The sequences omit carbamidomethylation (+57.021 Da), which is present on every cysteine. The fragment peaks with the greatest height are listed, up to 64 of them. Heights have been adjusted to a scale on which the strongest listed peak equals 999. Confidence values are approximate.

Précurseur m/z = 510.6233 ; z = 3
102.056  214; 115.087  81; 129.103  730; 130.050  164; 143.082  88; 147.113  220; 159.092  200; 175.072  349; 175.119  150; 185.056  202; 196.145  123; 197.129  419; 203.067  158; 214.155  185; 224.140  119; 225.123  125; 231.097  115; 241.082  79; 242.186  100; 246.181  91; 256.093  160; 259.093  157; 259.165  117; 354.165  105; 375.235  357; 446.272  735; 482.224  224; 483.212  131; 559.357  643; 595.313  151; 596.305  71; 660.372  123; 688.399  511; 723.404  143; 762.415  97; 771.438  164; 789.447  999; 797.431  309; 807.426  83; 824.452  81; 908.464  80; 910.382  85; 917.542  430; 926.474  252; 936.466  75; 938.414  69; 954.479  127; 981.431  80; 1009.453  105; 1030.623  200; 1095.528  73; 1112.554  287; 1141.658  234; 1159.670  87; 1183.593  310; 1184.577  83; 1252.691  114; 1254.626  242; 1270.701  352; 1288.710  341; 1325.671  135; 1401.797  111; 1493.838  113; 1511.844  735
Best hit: QLEELKTELASLR
Reliability: very strong, 99%
PTMs: none
Monoisotopic mass: 1528.8461 Da
Mass error: +1.3 ppm
Backbone bonds with an ion: 11 of 12
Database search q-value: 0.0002
Residues whose order the peaks leave open: S11-L12
Fragment annotation: 102.056 -> Imm-E; 175.119 -> y1+; 214.155 -> a2+; 224.140 -> b2-H2O+; 225.123 -> b2-NH3+; 231.097 -> TE internal; 241.082 -> EE-H2O internal; 242.186 -> LK internal; 259.093 -> EE internal; 354.165 -> b3-NH3+; 375.235 -> y3+; 446.272 -> y4+; 482.224 -> b4-H2O+; 483.212 -> b4-NH3+; 559.357 -> y5+; 595.313 -> b5-H2O+; 688.399 -> y6+; 723.404 -> b6-H2O+; 771.438 -> y7-H2O+; 789.447 -> y7+; 824.452 -> b7-H2O+; 917.542 -> y8+; 954.479 -> b8-NH3+; 1030.623 -> y9+; 1141.658 -> y10-H2O+; 1159.670 -> y10+; 1270.701 -> y11-H2O+; 1288.710 -> y11+; 1401.797 -> y12+

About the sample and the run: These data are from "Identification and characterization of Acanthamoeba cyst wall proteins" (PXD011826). The biological material was derived from Acanthamoeba castellanii str. Neff. Sample details: strain: Neff; material: purified mature cyst walls. The protease here was trypsin.